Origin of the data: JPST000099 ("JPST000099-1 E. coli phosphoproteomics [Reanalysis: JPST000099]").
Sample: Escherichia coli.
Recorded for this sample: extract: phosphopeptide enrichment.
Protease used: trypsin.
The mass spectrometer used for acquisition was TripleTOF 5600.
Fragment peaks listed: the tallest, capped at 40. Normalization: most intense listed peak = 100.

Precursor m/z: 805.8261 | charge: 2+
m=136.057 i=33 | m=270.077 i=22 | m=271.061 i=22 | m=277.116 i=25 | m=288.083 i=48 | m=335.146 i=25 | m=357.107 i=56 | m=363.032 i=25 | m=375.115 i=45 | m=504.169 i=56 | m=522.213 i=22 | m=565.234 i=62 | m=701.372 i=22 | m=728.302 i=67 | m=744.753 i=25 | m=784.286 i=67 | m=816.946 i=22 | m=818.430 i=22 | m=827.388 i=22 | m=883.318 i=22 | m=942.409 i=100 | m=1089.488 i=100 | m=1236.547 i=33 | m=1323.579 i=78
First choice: (cam)-DDSFFDVYTEC(cam)R (prob. 75%)
Peak labels:
- 270.077: b2-H2O
- 288.083: b2
- 335.146: y2
- 357.107: b3-H2O
- 375.115: b3
- 504.169: b4-H2O
- 565.234: y4
- 728.302: y5
- 784.286: b6
- 827.388: y6
- 942.409: y7
- 1089.488: y8
- 1236.547: y9
- 1323.579: y10